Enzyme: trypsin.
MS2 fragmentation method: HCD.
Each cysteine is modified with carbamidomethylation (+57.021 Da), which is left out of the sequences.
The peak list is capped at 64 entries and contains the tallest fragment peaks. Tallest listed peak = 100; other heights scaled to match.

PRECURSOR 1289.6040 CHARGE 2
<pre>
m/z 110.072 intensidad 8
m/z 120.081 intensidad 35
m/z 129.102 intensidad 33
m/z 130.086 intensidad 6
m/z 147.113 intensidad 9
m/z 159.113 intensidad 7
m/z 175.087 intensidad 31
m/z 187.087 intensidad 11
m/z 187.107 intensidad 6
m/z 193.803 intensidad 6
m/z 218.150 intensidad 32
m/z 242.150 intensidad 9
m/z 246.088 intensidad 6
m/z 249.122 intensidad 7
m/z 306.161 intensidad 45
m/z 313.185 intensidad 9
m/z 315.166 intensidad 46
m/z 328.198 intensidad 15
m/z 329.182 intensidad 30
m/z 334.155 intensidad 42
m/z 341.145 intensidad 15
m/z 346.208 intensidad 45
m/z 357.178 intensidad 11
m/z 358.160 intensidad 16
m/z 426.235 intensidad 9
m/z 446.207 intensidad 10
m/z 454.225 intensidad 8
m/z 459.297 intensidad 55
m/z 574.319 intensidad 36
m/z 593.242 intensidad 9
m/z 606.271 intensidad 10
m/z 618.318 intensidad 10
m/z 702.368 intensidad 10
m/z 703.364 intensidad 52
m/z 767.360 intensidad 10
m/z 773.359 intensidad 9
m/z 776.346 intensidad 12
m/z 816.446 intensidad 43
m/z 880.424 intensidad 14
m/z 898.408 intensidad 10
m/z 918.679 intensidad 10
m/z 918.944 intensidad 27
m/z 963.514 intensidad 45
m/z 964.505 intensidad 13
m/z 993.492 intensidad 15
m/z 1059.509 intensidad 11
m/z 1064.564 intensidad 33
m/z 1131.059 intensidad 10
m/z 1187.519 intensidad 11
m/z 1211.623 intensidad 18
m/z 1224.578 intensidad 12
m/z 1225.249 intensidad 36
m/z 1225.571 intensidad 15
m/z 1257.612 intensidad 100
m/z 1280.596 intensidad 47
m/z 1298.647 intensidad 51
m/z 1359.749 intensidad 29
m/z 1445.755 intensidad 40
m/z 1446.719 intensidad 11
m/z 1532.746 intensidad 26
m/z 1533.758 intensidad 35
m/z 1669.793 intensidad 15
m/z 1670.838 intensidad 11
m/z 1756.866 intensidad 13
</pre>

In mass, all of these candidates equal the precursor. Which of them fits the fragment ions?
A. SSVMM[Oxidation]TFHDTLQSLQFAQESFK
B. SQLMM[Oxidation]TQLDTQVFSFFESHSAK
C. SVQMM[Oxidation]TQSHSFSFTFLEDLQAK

Candidate C, SVQMM[Oxidation]TQSHSFSFTFLEDLQAK.

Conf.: probable, 90%
Other contenders: SVQM[Oxidation]MTQSHSFSFTFLEDLQAK, outside chance, 10%
Interpreted peaks under the best match:
ion	m/z
immonium H	110.072
immonium F	120.081
y(1)-H2O+	129.102
y(1)-NH3+	130.086
y(1)+	147.113
a(2)+	159.113
b(2)+	187.107
y(2)+	218.150
internal LQ	242.150
internal FT	249.122
internal LQA	313.185
b(3)+	315.166
y(3)-H2O+	328.198
y(3)-NH3+	329.182
y(3)+	346.208
internal DLQ	357.178
internal LED	358.160
b(4)+	446.207
y(4)+	459.297
y(5)+	574.319
b(5)+	593.242
y(6)+	703.364
y(7)+	816.446
y(8)+	963.514
y(17)++	993.492
y(9)+	1064.564
y(10)+	1211.623
p-H2O++	1280.596
y(11)+	1298.647
y(12)+	1445.755
y(13)+	1532.746
y(13)+ 13C	1533.758
y(14)+	1669.793
y(15)+	1756.866